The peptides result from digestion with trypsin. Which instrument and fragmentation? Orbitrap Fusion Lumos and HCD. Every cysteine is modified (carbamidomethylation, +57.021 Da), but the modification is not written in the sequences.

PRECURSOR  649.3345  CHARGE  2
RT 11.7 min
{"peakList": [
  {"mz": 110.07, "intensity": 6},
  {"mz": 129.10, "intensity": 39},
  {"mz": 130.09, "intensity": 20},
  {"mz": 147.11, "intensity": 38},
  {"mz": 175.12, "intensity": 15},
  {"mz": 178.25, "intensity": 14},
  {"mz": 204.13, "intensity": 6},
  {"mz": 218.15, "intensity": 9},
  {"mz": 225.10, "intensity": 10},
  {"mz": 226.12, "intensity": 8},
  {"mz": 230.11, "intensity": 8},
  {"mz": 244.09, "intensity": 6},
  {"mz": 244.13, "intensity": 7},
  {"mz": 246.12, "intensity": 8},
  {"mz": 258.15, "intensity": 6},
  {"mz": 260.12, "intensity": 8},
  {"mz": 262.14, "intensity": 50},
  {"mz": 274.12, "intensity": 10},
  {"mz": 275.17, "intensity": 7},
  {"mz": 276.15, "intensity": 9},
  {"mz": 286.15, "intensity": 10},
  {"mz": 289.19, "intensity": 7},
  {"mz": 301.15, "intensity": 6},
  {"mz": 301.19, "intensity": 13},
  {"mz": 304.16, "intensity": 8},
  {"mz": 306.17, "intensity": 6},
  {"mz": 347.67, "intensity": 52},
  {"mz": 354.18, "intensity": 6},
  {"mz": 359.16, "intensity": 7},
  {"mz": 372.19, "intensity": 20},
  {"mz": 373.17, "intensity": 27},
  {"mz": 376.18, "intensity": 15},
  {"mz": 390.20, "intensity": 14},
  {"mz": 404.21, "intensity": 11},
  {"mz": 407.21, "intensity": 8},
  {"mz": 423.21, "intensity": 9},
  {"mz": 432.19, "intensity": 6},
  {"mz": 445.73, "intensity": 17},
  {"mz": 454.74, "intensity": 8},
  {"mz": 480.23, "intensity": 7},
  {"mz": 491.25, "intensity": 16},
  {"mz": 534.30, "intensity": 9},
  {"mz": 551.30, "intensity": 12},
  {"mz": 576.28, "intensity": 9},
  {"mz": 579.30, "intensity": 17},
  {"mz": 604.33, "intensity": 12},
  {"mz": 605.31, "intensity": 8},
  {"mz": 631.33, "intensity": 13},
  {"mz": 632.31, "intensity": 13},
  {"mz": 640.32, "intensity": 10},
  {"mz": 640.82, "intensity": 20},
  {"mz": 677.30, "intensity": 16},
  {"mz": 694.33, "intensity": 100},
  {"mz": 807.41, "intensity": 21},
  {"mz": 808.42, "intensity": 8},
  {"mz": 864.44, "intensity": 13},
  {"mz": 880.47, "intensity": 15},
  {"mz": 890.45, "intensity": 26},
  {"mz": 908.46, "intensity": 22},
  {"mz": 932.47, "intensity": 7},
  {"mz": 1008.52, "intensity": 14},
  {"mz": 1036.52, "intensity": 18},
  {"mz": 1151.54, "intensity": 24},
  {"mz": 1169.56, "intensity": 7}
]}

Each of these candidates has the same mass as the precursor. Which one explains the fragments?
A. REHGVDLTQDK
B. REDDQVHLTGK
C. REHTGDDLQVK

REHGVDLTQDK, choice A. Compare the matched b and y ions: 18 for A, 5 for B and 5 for C.

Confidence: 0.90
Annotated peaks: 110.07 = imm. H, 129.10 = y1-H2O, 130.09 = y1-NH3, 147.11 = y1, 230.11 = internal TQ, 244.09 = internal QD, 244.13 = y2-H2O, 262.14 = y2, 286.15 = b2, 347.67 = b6++, 372.19 = y3-H2O, 373.17 = y3-NH3, 390.20 = y3, 404.21 = b7++, 423.21 = b3, 445.73 = b8-H2O++, 454.74 = b8++, 480.23 = b4, 491.25 = y4, 551.30 = a5, 576.28 = b10++, 579.30 = b5, 604.33 = y5, 640.32 = prec-H2O++, 640.82 = prec-NH3++, 677.30 = b6-NH3, 694.33 = b6, 807.41 = b7, 880.47 = a8, 890.45 = b8-H2O, 908.46 = b8, 1008.52 = a9, 1036.52 = b9, 1151.54 = b10